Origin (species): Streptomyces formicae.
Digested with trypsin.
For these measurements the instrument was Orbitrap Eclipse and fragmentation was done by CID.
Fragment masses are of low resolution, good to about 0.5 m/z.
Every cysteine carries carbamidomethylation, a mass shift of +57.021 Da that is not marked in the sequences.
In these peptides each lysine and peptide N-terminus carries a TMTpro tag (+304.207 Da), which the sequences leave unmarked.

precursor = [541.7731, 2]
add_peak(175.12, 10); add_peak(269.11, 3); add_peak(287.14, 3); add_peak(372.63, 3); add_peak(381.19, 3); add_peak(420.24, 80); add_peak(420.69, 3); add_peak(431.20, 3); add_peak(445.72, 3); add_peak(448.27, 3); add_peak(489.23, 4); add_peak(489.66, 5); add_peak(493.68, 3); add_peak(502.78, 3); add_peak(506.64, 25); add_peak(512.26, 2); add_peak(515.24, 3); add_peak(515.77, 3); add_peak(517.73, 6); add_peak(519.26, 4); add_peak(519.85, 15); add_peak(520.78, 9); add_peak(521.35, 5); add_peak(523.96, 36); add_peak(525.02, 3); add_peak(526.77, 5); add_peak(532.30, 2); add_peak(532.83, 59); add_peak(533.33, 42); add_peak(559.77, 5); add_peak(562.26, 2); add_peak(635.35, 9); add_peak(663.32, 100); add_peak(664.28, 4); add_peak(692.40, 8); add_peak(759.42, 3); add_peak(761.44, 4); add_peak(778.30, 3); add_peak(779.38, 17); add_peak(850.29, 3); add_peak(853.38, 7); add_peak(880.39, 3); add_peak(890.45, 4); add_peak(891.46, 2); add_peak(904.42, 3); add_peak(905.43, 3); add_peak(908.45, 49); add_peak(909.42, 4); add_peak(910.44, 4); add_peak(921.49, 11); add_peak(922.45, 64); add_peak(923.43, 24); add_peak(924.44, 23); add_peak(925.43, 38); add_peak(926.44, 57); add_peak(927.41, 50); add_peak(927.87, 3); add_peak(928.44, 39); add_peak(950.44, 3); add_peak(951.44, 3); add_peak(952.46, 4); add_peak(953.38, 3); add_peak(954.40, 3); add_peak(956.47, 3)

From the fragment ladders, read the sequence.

Precursor m/z = 541.7731, charge = 2+, neutral mass = 1081.532 Da.

y series, C-terminal end first, starting from the mass of water plus a proton (19.018):
y1 175.12: +156.10 = R
y ion 448.27: +273.15 = maybe C(+57.02) + L/I, or S + W; order not shown
y ion 562.26: +113.99 = N
y ion 663.32: +101.06 = T
From: last y ion; to: whole peptide (MH+); difference: 419.22 = D with the terminal +304.21

From a start of one proton (1.007), the b ions read from the N-terminal end:
b1 420.24: +419.23 = D with the terminal +304.21
b2 521.35: +101.11 = T
b3 635.35: +114.00 = N
b4 692.40: +57.05 = G
b5 779.38: +86.98 = S
b6 908.45: +129.07 = E
Mass difference, last b ion to MH+ minus H2O: 156.08 = R

The peptide DTNGSER is the match, with a theoretical mass of 1081.532 Da.

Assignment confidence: 99%
Marked peaks: 175.12 is y1 +R | 448.27 is y4 +GSE | 562.26 is y5 +N | 663.32 is y6 +T | 420.24 is b1 +D | 521.35 is b2 +T | 635.35 is b3 +N | 692.40 is b4 +G | 779.38 is b5 +S | 908.45 is b6 +E | 287.14 is y2-NH3 | 431.20 is y4-NH3 | 761.44 is b5-H2O | 890.45 is b6-H2O | 532.83 is precursor-H2O²⁺ | 664.28 is y6+i | 909.42 is b6+i